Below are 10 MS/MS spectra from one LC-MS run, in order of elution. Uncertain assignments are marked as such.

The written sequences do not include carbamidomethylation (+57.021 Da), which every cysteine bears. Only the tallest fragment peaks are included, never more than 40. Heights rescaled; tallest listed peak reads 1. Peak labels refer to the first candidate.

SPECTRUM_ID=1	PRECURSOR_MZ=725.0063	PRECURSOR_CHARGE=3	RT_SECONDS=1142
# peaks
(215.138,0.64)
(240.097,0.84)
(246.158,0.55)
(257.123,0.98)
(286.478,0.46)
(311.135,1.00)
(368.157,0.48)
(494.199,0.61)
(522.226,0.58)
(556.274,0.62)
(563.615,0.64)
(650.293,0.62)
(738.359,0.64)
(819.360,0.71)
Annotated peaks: 246.158: y(2) +AR, 522.226: y(4) +EM[Oxidation], 650.293: y(5) +Q, 257.123: b(2) +QQ, 556.274: b(5) +AEV, 240.097: b(2)-NH3, 311.135: b(3)-NH3
Proposed peptide: QQAEVQAQQQQQQQEM[Oxidation]AR (90%)
Theoretical neutral mass: 2171.9978 Da; Explained intensity: 55%; Cleavages seen: 5 of 17; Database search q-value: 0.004; Protein match: GYF domain-containing protein (PANT1444_LOCUS14090, A0A7S0EWD5); Measured neutral mass: 2171.997 Da

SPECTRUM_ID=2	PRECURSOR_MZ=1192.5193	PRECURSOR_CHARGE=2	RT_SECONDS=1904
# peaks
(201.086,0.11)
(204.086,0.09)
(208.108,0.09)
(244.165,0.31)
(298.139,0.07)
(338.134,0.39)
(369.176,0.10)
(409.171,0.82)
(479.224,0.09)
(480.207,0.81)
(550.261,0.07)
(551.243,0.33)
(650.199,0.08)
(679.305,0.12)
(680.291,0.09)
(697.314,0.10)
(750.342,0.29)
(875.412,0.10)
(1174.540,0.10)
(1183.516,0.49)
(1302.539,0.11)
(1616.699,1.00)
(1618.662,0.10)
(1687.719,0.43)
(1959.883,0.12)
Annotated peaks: 244.165: y(2) +PK, 875.412: y(8), 1616.699: y(15), 1687.719: y(16) +A, 697.314: b(7), 1302.539: y(12)-NH3, 208.108: b(2)-H2O, 338.134: b(3)-NH3, 409.171: b(4)-NH3, 479.224: b(5)-H2O, 480.207: b(5)-NH3, 550.261: b(6)-H2O, 551.243: b(6)-NH3, 679.305: b(7)-H2O, 680.291: b(7)-NH3, 750.342: b(8)-H2O, 1183.516: precursor-H2O 2+, 201.086: internal-EA, 298.139: internal-PEA, 369.176: internal-PEAA
Proposed peptide: QPEAAAEAPAEEEADESENTAPK (60%)
Measured neutral mass: 2383.024 Da

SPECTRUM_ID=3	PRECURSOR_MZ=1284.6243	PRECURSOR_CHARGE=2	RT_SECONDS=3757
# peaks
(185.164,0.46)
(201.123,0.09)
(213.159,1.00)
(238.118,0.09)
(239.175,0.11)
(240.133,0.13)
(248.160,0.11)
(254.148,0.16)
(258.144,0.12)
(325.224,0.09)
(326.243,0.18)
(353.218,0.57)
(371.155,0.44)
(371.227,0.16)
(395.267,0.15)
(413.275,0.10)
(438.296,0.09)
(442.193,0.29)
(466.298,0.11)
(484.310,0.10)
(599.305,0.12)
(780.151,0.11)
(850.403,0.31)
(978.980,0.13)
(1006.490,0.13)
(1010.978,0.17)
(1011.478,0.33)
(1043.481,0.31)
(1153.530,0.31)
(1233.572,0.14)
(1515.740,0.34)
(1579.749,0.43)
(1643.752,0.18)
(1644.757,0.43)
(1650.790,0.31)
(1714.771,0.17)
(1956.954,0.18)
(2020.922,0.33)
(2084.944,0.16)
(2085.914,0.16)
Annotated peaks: 248.160: y(2) +TK, 599.305: y(5) +TSY, 850.403: y(7) +NH, 1006.490: y(9) +GV, 1153.530: y(10) +M[Oxidation], 1643.752: y(14), 1714.771: y(15) +A, 2084.944: y(19), 213.159: b(2) +VI, 326.243: b(3) +I, 413.275: b(4) +S, 484.310: b(5) +A, 1579.749: y(14)-CH4SO, 1650.790: y(15)-CH4SO, 395.267: b(4)-H2O, 466.298: b(5)-H2O, 185.164: a(2), 371.155: internal-PSAD, 442.193: internal-PSADA
Proposed peptide: VIISAPSADAPM[Oxidation]FVM[Oxidation]GVNHTSYTK (90%)
Theoretical neutral mass: 2567.2400 Da; Explained intensity: 55%; Cleavages seen: 11 of 23; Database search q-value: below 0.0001; Protein match: Glyceraldehyde-3-phosphate dehydrogenase (PANT1444_LOCUS10261, A0A7S0ELY2); Measured neutral mass: 2567.234 Da

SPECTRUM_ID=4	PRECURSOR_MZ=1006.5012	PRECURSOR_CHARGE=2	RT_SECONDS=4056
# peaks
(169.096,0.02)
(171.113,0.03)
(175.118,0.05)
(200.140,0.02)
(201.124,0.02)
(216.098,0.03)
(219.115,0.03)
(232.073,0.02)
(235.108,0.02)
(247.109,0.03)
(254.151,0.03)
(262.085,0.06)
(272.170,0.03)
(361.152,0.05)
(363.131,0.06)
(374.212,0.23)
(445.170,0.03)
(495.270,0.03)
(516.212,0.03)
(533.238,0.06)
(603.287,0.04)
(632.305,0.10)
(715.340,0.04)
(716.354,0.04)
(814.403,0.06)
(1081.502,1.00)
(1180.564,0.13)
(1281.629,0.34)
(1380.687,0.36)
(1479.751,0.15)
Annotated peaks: 175.118: y(1) +R, 374.212: y(3) +AQ, 603.287: y(5) +ND, 1081.502: y(9), 1180.564: y(10) +V, 1281.629: y(11) +T, 1380.687: y(12) +V, 1479.751: y(13) +V, 171.113: b(2) +AV, 533.238: b(5) +TNM[Oxidation], 632.305: b(6) +V, 254.151: b(3)-H2O, 516.212: b(5)-NH3, 814.403: b(8)-H2O, 169.096: internal-PA, 201.124: internal-VT, 216.098: internal-TN, 219.115: internal-M[Oxidation]V-CO, 235.108: internal-AY, 247.109: internal-M[Oxidation]V, 262.085: internal-NM[Oxidation], 361.152: internal-NM[Oxidation]V, 363.131: internal-TNM[Oxidation]
Proposed peptide: AVTNM[Oxidation]VVTVPAYFNDAQR (99%)
Theoretical neutral mass: 2010.9833 Da; Explained intensity: 93%; Cleavages seen: 9 of 17; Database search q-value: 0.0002; Protein match: Heat shock protein 70 (PANT1444_LOCUS8549, A0A7S0EH56); Measured neutral mass: 2010.988 Da

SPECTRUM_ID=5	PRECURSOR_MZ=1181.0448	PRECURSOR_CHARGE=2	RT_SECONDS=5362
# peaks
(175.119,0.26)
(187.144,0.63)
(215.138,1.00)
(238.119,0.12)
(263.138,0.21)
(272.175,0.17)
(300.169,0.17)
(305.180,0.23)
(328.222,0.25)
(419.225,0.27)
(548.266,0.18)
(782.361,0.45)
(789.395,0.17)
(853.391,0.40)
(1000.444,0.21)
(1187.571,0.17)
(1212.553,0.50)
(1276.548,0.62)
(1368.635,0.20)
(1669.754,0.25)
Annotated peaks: 305.180: y(3) +GTK, 419.225: y(4) +N, 548.266: y(5) +E, 782.361: y(7) +SF, 853.391: y(8) +A, 1000.444: y(9) +M[Oxidation], 1276.548: y(11) +FE, 215.138: b(2) +TI, 328.222: b(3) +I, 1212.553: y(11)-CH4SO, 1368.635: y(13)-CH4SO, 1669.754: y(16)-CH4SO, 187.144: a(2), 272.175: internal-IW-CO, 300.169: internal-IW
Proposed peptide: TIIWNGPM[Oxidation]GVFEM[Oxidation]ASFENGTK (90%)
Theoretical neutral mass: 2360.0817 Da; Explained intensity: 86%; Cleavages seen: 9 of 20; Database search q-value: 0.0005; Protein match: Phosphoglycerate kinase (PANT1444_LOCUS7628, A0A7S0HER1); Measured neutral mass: 2360.075 Da

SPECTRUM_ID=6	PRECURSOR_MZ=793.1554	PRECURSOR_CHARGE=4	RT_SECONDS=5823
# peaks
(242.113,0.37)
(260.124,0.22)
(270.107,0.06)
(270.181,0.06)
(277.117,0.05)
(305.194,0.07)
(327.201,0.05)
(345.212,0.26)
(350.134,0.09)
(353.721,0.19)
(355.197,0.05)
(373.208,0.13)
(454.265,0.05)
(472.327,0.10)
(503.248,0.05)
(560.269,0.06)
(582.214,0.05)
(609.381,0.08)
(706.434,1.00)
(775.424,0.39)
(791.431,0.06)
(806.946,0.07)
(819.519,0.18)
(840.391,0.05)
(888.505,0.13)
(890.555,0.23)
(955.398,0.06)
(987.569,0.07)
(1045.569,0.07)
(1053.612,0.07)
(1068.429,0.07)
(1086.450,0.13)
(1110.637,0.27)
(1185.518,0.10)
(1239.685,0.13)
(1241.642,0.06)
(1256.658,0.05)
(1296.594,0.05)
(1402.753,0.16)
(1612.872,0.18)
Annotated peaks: 472.327: y(4), 609.381: y(5) +H, 305.194: y(5) 2+, 706.434: y(6) +P, 353.721: y(6) 2+, 819.519: y(7) +L, 890.555: y(8) +A, 1053.612: y(9) +Y, 1110.637: y(10) +G, 1239.685: y(11) +E, 1402.753: y(12) +Y, 1612.872: y(14) +PI, 806.946: y(14) 2+, 260.124: b(3) +TTG, 373.208: b(4) +I, 242.113: b(3)-H2O, 355.197: b(4)-H2O, 454.265: b(5)-H2O, 345.212: a(4), 270.181: internal-GIV, 350.134: internal-YEG, 503.248: internal-PIYE, 560.269: internal-PIYEG
Proposed peptide: TTGIVMDSGDGVSHTVPIYEGYALPHAILR (90%)
Theoretical neutral mass: 3168.5914 Da; Explained intensity: 73%; Cleavages seen: 12 of 29; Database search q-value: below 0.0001; Protein match: Actin (PANT1444_LOCUS18605, A0A6T7U5C1); Measured neutral mass: 3168.592 Da

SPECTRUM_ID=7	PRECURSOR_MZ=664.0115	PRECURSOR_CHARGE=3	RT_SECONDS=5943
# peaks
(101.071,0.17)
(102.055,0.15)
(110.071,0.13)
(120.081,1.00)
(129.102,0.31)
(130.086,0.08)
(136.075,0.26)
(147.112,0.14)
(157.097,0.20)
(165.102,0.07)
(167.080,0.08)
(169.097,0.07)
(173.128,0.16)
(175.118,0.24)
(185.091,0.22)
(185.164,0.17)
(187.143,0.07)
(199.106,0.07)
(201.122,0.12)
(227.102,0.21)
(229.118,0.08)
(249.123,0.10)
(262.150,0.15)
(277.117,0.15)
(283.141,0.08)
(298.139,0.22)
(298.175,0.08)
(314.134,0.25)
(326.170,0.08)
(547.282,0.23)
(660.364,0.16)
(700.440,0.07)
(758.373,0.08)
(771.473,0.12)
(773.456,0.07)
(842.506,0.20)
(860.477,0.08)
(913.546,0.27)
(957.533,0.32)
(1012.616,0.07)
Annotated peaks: 175.118: y(1) +R, 262.150: y(2) +S, 547.282: y(5) +GVE, 660.364: y(6) +I, 773.456: y(7) +L, 860.477: y(8) +S, 957.533: y(9) +P, 277.117: b(2) +FE, 758.373: b(7), 249.123: a(2), 298.139: internal-EAP, 298.175: internal-PSL, 101.071: imm(Q), 102.055: imm(E), 120.081: imm(F)
Proposed peptide: FEAPEALFQPSLIGVESR (99%)
Theoretical neutral mass: 1989.0207 Da; Explained intensity: 47%; Cleavages seen: 9 of 17; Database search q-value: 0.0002; Protein match: Actin-related protein 2 (PANT1444_LOCUS11804, A0A7S0ES19); Measured neutral mass: 1989.013 Da

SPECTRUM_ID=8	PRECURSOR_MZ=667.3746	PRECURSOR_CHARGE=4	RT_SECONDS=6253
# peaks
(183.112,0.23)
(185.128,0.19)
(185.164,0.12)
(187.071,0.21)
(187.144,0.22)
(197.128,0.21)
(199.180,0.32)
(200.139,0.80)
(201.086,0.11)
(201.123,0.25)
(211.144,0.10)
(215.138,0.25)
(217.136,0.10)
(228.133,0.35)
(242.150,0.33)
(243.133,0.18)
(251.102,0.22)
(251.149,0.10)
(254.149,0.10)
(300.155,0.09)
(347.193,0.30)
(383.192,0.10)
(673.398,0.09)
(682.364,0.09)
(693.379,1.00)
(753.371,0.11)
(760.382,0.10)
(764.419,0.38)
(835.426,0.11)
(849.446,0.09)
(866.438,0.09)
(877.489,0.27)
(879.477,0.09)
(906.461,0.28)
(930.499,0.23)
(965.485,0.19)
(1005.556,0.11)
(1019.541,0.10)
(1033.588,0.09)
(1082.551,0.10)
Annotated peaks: 693.379: y(7), 347.193: y(7) 2+, 764.419: y(8) +A, 877.489: y(9) +L, 1005.556: y(10) +Q, 673.398: y(13) 2+ +NLL, 228.133: b(2) +NI, 200.139: a(2), 254.149: internal-PGV, 383.192: internal-PGVE
Proposed peptide: NIPGVELANVNSLNLLQLAPGGHLGR (60%)
Measured neutral mass: 2665.469 Da

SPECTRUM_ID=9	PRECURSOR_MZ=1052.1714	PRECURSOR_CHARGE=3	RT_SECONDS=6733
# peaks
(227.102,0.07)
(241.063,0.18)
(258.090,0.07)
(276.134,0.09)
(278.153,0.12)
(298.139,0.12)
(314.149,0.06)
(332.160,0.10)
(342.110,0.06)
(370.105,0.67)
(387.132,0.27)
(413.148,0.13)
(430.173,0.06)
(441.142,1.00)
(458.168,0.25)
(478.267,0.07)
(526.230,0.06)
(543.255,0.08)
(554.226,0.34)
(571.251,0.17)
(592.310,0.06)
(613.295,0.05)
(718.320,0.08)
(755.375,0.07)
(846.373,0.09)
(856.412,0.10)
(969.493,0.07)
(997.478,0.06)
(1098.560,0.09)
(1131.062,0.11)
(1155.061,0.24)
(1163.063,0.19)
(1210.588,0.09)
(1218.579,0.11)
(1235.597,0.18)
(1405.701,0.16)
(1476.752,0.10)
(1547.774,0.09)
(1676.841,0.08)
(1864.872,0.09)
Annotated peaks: 278.153: y(2) +MK, 478.267: y(4) +SI, 592.310: y(5) +N, 755.375: y(6) +Y, 856.412: y(7) +T, 969.493: y(8) +L, 1098.560: y(9) +E, 1235.597: y(10) +H, 1405.701: y(12) +GI, 1476.752: y(13) +A, 1547.774: y(14) +A, 1676.841: y(15) +E, 1864.872: y(17) +GM, 1155.061: y(21) 2+, 258.090: b(2) +CP, 387.132: b(3) +E, 458.168: b(4) +A, 571.251: b(5) +L, 718.320: b(6) +F, 846.373: b(7) +Q, 1218.579: y(10)-NH3, 1210.588: y(22)-NH3 2+, 430.173: a(4), 543.255: a(5), 227.102: internal-PE, 276.134: internal-FQ, 298.139: internal-PEA, 314.149: internal-PSF-H2O, 332.160: internal-PSF
Proposed peptide: CPEALFQPSFLGMEAAGIHELTYNSIMK (99%)
Theoretical neutral mass: 3153.4974 Da; Explained intensity: 53%; Cleavages seen: 19 of 27; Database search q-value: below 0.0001; Protein match: Actin (PANT1444_LOCUS18605, A0A6T7U5C1); Measured neutral mass: 3153.492 Da

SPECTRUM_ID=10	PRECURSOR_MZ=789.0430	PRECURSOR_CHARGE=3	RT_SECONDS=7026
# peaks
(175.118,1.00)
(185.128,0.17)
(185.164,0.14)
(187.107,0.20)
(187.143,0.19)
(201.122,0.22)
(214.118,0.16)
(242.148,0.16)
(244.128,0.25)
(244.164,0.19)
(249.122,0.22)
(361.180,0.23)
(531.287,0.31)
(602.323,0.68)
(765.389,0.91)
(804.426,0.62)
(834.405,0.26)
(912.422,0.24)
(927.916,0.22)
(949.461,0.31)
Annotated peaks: 175.118: y(1) +R, 361.180: y(3) +AD, 531.287: y(5) +GI, 602.323: y(6) +A, 765.389: y(7) +Y, 912.422: y(8) +M[Oxidation], 244.128: b(2) +KD, 804.426: b(7), 185.128: internal-IA, 214.118: internal-NV, 242.148: internal-AGI
Proposed peptide: KDLYANVVM[Oxidation]SGGTTM[Oxidation]YAGIADR (90%)
Theoretical neutral mass: 2364.1090 Da; Explained intensity: 71%; Cleavages seen: 8 of 21; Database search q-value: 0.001; Protein match: Actin (PANT1444_LOCUS18605, A0A6T7U5C1); Measured neutral mass: 2364.107 Da

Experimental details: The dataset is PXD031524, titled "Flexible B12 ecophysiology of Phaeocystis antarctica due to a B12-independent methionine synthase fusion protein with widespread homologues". Organism: Phaeocystis antarctica. Proteolytic enzyme: trypsin. The instrument used was Q Exactive.